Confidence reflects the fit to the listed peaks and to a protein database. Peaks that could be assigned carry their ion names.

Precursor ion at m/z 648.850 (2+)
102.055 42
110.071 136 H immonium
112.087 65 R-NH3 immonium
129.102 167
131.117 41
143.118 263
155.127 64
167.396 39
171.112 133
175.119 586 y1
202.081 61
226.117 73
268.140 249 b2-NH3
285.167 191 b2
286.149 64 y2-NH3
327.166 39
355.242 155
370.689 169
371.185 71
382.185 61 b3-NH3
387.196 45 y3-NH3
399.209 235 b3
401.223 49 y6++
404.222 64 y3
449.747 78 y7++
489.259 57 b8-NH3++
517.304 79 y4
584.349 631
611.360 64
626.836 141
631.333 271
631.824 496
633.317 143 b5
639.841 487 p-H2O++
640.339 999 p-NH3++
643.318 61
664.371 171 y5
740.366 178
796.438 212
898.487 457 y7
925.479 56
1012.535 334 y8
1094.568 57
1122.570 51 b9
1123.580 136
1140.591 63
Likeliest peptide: QRNPHFLTQR (prob. 95%)
Elemental formula: C56H89N21O15
Calculated monoisotopic mass: 1295.6847 Da
Residues whose order the peaks leave open: Q1-R2, T8-Q9

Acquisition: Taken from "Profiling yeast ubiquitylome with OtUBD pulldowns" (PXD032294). Species sampled: Saccharomyces cerevisiae. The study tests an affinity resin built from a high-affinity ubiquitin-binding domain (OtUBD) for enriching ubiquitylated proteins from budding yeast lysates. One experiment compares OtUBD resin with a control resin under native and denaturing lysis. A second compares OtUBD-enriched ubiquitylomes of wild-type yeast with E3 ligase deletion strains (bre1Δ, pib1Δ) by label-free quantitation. The sample: material: whole cell lysate, affinity pulldown eluate; medium: YPD; time: mid-exponential phase. The digestion used trypsin. The instrument was Q Exactive.